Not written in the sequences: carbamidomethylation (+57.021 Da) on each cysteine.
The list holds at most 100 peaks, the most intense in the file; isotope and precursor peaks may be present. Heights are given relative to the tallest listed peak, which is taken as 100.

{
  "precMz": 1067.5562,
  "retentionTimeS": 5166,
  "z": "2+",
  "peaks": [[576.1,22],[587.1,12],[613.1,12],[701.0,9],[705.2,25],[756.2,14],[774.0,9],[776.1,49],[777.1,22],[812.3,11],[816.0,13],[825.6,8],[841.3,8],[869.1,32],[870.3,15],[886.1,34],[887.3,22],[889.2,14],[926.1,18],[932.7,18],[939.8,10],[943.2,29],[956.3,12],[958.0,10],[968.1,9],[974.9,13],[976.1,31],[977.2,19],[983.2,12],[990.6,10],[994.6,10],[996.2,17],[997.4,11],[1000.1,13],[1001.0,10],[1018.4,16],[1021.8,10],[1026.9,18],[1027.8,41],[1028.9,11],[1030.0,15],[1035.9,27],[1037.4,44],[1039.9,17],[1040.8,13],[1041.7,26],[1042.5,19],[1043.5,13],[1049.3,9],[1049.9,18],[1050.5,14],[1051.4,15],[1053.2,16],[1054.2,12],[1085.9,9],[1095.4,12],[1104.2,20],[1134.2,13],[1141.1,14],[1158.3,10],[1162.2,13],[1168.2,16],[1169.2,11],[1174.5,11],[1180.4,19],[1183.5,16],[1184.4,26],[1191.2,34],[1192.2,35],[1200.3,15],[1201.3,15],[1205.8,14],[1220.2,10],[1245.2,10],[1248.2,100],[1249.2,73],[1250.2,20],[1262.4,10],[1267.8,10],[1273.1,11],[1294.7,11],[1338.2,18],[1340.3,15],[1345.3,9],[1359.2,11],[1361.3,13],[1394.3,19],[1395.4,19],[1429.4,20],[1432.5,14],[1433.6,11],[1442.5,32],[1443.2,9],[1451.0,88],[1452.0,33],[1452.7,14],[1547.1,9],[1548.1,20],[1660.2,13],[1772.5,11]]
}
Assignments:
576.1  y5
587.1  b5
705.2  y6
756.2  b7-NH3
776.1  y7
777.1  y7 13C
869.1  b8-NH3
886.1  b8
887.3  b8 13C
889.2  y8
926.1  b9-NH3
943.2  b9
976.1  y9
977.2  y9 13C
983.2  b10-NH3
1000.1  b10
1001.0  b10 13C
1053.2  b11-H2O
1134.2  y11
1158.3  b12
1191.2  y12
1245.2  b13
1248.2  y13
1249.2  y13 13C
1361.3  y14
1429.4  b15
1432.5  y15
1433.6  y15 13C
Potential peptides: {"FLNVLDALGGASSLAENVESK": "99%"}
Formula: C93H152N24O33 | Theoretical neutral mass: 2133.0954 Da | Error: +1.2 ppm | Bond coverage: 11 of 20 | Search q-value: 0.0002 | Observed mass: 2133.098 Da | Residues whose order the peaks leave open: F1-L5, A11-S12, N17-K21

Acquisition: Proteolytic enzyme: trypsin. The peptide ions were fragmented by CID. Low-resolution MS/MS; allow 0.5 m/z on fragment masses.